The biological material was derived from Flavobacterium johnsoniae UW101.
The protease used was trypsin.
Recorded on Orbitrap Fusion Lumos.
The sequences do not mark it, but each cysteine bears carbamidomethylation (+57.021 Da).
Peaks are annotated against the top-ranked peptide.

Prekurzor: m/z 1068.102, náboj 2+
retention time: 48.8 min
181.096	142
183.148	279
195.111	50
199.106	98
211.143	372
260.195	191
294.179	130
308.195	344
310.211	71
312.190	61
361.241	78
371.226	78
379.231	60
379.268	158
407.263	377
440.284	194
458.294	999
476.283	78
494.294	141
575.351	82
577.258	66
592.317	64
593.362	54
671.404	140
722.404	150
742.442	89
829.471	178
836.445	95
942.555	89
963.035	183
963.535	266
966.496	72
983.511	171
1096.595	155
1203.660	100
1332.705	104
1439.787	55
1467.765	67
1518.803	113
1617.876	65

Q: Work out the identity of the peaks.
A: 181.096 int(PT-H2O), 183.148 a2+, 195.111 int(PP), 199.106 int(PT), 211.143 b2+, 260.195 y2+, 294.179 int(PTL-H2O), 308.195 b3+, 310.211 int(PLV), 312.190 int(PTL), 361.241 y3+, 407.263 int(PPLV), 440.284 y4-H2O+, 458.294 y4+, 494.294 int(PPLVS), 593.362 int(PPLVSV), 671.404 y7+, 742.442 y8+, 829.471 y9+, 942.555 y10+, 963.035 y19++, 963.535 y19++ 13C, 1203.660 y12+, 1332.705 y13+, 1518.803 y15+, 1617.876 y16+

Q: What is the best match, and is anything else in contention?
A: PLPPLVSVENFISAGGVPTLK (0.99)